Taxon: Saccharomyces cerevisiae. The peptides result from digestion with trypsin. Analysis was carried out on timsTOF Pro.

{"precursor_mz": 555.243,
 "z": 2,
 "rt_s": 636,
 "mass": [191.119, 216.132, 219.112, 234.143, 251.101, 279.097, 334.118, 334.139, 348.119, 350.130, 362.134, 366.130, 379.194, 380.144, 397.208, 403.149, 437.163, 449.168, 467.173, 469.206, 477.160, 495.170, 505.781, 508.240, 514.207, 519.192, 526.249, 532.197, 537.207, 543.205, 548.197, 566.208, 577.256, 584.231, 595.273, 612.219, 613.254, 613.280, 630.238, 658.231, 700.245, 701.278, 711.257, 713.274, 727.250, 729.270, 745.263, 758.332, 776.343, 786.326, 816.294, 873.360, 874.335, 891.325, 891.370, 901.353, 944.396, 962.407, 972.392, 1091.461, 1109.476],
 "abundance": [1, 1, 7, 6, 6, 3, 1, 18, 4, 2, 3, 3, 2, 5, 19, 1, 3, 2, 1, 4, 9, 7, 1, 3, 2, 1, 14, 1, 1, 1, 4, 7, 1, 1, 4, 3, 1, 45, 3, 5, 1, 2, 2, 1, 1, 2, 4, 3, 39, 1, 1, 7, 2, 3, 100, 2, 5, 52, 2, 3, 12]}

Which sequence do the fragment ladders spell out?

The precursor has m/z 555.243 and charge 2+, which gives a neutral mass of 1108.471 Da.

In the y series, reading runs from the C-terminus and begins at water plus a proton (19.018):
y2 234.143: +215.125 = a gap that fits K + S (order open)
y3 397.208: +163.065 = Y
y4 526.249: +129.041 = E
y5 613.280: +87.031 = S
y6 776.343: +163.063 = Y
y7 891.370: +115.027 = D
y8 962.407: +71.037 = A
Subtracting the last y ion from MH+: 147.07 = F

b series, read from the N-terminus, beginning at a proton (1.007):
b2 219.112: +218.105 = a gap that fits A + F (order open)
b3 334.139: +115.027 = D
b5 584.231: +250.092 = a gap that fits S + Y (order open)
b6 713.274: +129.043 = E
Interval from the last b ion to the full peptide (MH+ less H2O): 378.19 = an unresolved gap

So far the sequence reads FADYSEY<215.125>, with masses in place of the unread parts.

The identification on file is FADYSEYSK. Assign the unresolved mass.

SK accounts for the 215.125 gap (calc. 215.127).
The peptide's calculated mass is 1108.471 Da.

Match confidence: 99%
Annotation: a_2 (191.12); y_2-18 (216.13); b_2 (219.11); y_2 (234.14); internal YS (251.10); internal DY (279.10); b_3 (334.14); internal DYS-18 (348.12); internal YSE-18 (362.13); internal DYS (366.13); y_3-18 (379.19); internal YSE (380.14); y_3 (397.21); internal ADYS (437.16); internal SEYS (467.17); internal DYSE (495.17); y_4-18 (508.24); y_4 (526.25); internal YSEY (543.21); b_5 (584.23); y_5-18 (595.27); y_5 (613.28); b_6 (713.27); y_6-18 (758.33); y_6 (776.34); y_7-18 (873.36); y_7-17 (874.34); y_7 (891.37); y_8-18 (944.40); y_8 (962.41); precursor (1109.48)